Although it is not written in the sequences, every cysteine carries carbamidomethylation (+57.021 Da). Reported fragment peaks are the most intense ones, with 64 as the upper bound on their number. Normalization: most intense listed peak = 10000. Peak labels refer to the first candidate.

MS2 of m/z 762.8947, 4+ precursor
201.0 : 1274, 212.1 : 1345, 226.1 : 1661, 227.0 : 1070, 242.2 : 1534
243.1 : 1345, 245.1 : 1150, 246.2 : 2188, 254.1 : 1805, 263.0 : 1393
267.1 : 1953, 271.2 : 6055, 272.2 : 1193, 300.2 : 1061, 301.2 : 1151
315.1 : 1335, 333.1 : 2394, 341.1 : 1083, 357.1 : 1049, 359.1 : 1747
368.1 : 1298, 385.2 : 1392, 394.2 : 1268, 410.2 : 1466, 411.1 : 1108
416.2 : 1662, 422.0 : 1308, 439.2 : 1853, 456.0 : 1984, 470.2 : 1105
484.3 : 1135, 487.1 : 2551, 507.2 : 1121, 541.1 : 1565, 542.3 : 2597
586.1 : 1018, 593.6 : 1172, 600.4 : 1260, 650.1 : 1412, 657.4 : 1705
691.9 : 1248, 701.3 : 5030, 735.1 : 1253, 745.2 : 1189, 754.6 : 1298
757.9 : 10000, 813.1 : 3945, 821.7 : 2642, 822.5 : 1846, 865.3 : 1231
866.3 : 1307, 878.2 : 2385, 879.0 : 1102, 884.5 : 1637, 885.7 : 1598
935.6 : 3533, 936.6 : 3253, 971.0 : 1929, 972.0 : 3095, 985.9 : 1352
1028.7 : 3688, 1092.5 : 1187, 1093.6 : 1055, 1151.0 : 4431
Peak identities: {"y2": 246.2, "b3-NH3": 254.1, "b3": 271.2, "y3-H2O": 341.1, "y3": 359.1, "b4-NH3": 368.1, "b4": 385.2, "y4": 416.2, "b5": 456.0, "y5-NH3": 470.2, "y5": 487.1, "y6": 600.4, "y12^2": 657.4, "y13^2": 701.3, "y15^2": 821.7, "b8": 865.3, "y16^2": 878.2, "y8": 884.5, "y17^2": 935.6, "y18^2": 971.0, "y20^2": 1092.5}
Matches:
- NGVNAFFDENADLQLSETAKHFIAGIVK (prob. 99%)
Modifications: none | Formula: C137H210N36O43 | Calculated monoisotopic mass: 3047.5352 Da | Mass error: +4.7 ppm | Intensity explained: 36% | Protein: Glutamine synthetase (glnA, P12425) | Location: 253-280 | Taxon: Bacillus subtilis | Observed mass: 3047.550 Da | Order not fixed by the main ion series: N1-V3, F6-D8, E9-N10, Q14-L15, E17-K20, H21-F22, V27-K28

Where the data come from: Sample organism: Bacillus subtilis subsp. subtilis NCIB 3610 = ATCC 6051 = DSM 10. Conditions of this sample: strain: NCIB 3610; material: pellicle biofilm cells; time: 32 h. The protease here was trypsin. Fragment ions were generated by HCD. Fragment tolerance: 0.5 m/z.